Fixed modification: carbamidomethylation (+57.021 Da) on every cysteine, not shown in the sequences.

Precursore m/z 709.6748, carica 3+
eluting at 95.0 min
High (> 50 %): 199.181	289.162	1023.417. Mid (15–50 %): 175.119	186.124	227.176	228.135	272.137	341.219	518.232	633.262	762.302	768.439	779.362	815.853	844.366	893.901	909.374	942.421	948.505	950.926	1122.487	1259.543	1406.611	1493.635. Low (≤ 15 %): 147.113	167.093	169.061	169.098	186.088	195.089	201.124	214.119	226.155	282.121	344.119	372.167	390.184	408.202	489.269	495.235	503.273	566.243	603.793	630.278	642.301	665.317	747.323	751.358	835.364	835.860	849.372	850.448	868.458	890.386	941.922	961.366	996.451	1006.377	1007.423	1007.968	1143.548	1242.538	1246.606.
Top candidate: IINVGHSFHVNFEDNDNR, near certain
Calculated mass: 2125.9930 Da; Matched intensity: 76%; Bonds covered: 15 of 17; Species: Homo sapiens; Neutral mass: 2126.003 Da
What each peak is:
- 167.09: internal GH-CO
- 175.12: y(1)
- 186.12: internal NV-CO
- 195.09: internal GH
- 199.18: a(2)
- 214.12: internal NV
- 227.18: b(2)
- 228.14: internal IN
- 272.14: y(2)-NH3
- 282.12: internal GHS
- 289.16: y(2)
- 341.22: b(3)
- 344.12: internal NDN
- 372.17: internal HSF
- 408.20: internal NVGH
- 503.27: b(9)++
- 518.23: y(4)
- 630.28: y(10)++
- 633.26: y(5)
- 747.32: y(12)++
- 762.30: y(6)
- 815.85: y(13)++
- 835.36: y(14)-H2O++
- 835.86: y(14)-NH3++
- 844.37: y(14)++
- 893.90: y(15)++
- 909.37: y(7)
- 941.92: y(16)-H2O++
- 950.93: y(16)++
- 1006.38: y(8)-NH3
- 1023.42: y(8)
- 1122.49: y(9)
- 1259.54: y(10)
- 1406.61: y(11)
- 1493.64: y(12)

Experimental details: Material from Homo sapiens was analysed. Recorded for this sample: material: colon mucosa biopsy; clinical group: rheumatoid arthritis, gastrointestinal healthy; method: label-free LC-MS/MS, Q Exactive Plus, positive DDA. Ion dissociation was performed by HCD.